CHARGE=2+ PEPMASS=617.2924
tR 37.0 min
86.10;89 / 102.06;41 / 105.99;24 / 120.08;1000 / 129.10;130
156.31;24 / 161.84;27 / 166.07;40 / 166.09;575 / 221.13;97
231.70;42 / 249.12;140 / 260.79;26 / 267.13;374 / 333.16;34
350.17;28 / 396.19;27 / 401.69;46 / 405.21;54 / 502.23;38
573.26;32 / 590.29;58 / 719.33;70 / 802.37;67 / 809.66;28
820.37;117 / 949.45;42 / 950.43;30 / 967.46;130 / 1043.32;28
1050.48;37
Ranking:
1) KEFNAETFTF 99%
Chemical formula: C58H80N12O18
Cleavages seen: 6 of 9
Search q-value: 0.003
Protein's organism: Homo sapiens
Peak labels:
y1: 166.09
y2: 267.13
b3: 405.21
b5: 590.29
b6: 719.33
b7: 820.37
b8: 967.46
y2-H2O: 249.12
y3-H2O: 396.19
b4-NH3: 502.23
b5-NH3: 573.26
b7-H2O: 802.37
b7-H2O²⁺: 401.69
b8-H2O: 949.45
b8-NH3: 950.43
b9-H2O: 1050.48
internal TFT: 350.17
Imm-E: 102.06
Imm-F: 120.08

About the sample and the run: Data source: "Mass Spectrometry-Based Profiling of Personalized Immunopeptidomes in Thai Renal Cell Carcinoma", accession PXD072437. The sample is from Homo sapiens. Sample details: material: kidney tumour tissue; clinical group: renal cell carcinoma; extract: HLA class I immunopeptides (W6/32 immunoprecipitation); fraction: 5. Protease digestion: not performed. Data were collected on Q Exactive HF.